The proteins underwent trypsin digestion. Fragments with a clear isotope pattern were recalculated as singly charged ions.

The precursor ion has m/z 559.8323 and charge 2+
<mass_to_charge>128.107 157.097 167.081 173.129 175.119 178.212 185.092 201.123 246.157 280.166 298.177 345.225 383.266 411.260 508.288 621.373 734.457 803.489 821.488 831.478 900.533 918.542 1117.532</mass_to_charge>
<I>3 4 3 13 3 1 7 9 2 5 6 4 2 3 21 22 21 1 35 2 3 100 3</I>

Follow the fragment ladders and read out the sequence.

The precursor at m/z 559.8323, charge 2+, has a neutral mass of 1117.650 Da.

y series | from C-terminus | start H2O + H+ (19.018):
y1 175.119: +156.101 = R
y2 246.157: +71.038 = A
y3 345.225: +99.068 = V
y4 508.288: +163.063 = Y
y5 621.373: +113.085 = L/I
y6 734.457: +113.084 = L/I
y7 821.488: +87.031 = S
y8 918.542: +97.054 = P
Delta mass, final y ion to intact peptide (MH+): 200.12 = possibly L/I + S, or T + V (order not shown)

b ladder, starting at 1.007 for a proton, read from the N-terminus:
b2 201.123: +200.116 = possibly L/I + S, or T + V (order not shown)
b3 298.177: +97.054 = P

Putting the steps together: <gap 200.116>PSLLYVAR. This is not a full sequence. L is written for L/I.

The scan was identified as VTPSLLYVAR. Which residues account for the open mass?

The gap of 200.116 is VT, calculated 200.116.
Peptide mass: 1117.650 Da (calculated).

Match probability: 0.99
Assigned peaks: 157.097 (int. PS-CO), 167.081 (int. PS-H2O), 173.129 (a2), 175.119 (y1), 185.092 (int. PS), 201.123 (b2), 246.157 (y2), 280.166 (b3-H2O), 298.177 (b3), 345.225 (y3), 411.260 (int. PSLL), 508.288 (y4), 621.373 (y5), 734.457 (y6), 821.488 (y7), 900.533 (y8-H2O), 918.542 (y8)